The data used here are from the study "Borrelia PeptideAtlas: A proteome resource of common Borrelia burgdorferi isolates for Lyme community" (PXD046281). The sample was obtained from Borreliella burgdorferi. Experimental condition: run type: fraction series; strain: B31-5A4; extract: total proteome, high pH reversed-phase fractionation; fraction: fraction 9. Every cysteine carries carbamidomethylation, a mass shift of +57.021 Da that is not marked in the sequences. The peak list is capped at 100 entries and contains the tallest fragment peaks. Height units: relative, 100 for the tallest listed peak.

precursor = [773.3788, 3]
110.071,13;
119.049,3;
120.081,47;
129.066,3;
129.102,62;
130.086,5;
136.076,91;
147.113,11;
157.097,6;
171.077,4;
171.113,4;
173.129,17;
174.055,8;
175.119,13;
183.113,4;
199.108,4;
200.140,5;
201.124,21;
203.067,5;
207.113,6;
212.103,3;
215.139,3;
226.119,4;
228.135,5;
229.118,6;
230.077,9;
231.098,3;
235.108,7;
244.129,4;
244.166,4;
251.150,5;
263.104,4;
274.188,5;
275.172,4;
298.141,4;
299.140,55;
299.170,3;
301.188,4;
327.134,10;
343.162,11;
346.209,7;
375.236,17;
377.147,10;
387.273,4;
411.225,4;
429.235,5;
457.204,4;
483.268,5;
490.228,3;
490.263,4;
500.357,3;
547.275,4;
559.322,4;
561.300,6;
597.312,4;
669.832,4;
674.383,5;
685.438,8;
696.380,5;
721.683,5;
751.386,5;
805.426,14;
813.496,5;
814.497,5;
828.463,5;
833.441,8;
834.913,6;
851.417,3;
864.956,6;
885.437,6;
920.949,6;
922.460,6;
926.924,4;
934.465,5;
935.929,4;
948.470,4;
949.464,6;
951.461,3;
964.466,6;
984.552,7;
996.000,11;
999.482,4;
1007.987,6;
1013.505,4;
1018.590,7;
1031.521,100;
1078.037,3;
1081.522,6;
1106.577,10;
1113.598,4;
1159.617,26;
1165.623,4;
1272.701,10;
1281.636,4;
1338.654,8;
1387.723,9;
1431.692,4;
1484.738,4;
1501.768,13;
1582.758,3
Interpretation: YYFDNINDIKPEMLADSIR as its M+1 isotope 90%
PTMs: none | Theoretical neutral mass: 2316.1096 Da
Explained peaks:
- 120.08: immonium F
- 136.08: immonium Y
- 173.13: internal SI-CO
- 175.12: y1
- 183.11: internal SI-H2O
- 200.14: internal NI-CO
- 201.12: internal SI
- 203.07: internal DS
- 228.14: internal NI
- 229.12: internal DI
- 230.08: internal DN
- 235.11: internal FD-CO
- 263.10: internal FD
- 299.14: a2
- 327.13: b2
- 343.16: internal DNI
- 375.24: y3
- 377.15: internal FDN
- 457.20: internal DNIN
- 490.23: internal FDNI
- 490.26: y4
- 561.30: y5
- 674.38: y6
- 751.39: y13^2+
- 805.43: y7
- 864.96: y15^2+
- 922.46: y16^2+
- 934.47: y8
- 996.00: y17^2+
- 1013.51: y9-H2O
- 1031.52: y9
- 1159.62: y10
- 1272.70: y11
- 1387.72: y12
- 1484.74: y13-NH3
- 1501.77: y13